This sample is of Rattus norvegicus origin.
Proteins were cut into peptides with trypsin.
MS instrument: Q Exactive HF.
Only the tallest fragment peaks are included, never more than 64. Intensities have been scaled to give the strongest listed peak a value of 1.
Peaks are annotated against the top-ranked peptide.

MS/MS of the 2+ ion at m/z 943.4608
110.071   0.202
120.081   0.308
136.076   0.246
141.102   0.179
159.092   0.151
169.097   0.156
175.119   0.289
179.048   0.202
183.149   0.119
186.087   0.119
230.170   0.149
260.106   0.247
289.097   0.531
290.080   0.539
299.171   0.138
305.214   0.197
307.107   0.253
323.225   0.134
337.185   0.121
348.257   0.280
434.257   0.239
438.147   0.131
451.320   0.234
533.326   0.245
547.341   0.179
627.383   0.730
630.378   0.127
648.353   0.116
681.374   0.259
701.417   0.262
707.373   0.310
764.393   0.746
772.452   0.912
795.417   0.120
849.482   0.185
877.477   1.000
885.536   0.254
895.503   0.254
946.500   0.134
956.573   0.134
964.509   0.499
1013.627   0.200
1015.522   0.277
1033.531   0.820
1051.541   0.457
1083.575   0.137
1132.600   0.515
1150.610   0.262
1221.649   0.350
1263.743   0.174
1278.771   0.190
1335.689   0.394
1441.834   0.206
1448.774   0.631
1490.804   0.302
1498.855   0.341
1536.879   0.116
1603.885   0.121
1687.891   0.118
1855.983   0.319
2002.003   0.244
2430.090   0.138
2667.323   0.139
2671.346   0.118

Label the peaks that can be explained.
179.048 (y1+); 186.087 (internal-AN); 260.106 (internal-MQ); 289.097 (y2-H2O+); 290.080 (y2-NH3+); 299.171 (internal-ANL); 305.214 (whole tag); 307.107 (y2+); 434.257 (b1+); 438.147 (y3+); 547.341 (b2+); 707.373 (b3+); 764.393 (b4+); 849.482 (a5+); 877.477 (b5+); 946.500 (b6-H2O+); 964.509 (b6+); 1033.531 (b7-H2O+); 1051.541 (b7+); 1132.600 (b8-H2O+); 1150.610 (b8+); 1221.649 (b9+); 1335.689 (b10+); 1448.774 (b11+)

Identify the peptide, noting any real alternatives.
[TMTpro]-ELC[Carbamidomethyl]GLSSVANLMQC[Carbamidomethyl] (very high)

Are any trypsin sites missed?
None.

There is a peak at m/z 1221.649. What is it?
It is b9+ at m/z 1221.649: the first 9 residues (ELCGLSSVA), charge 1+.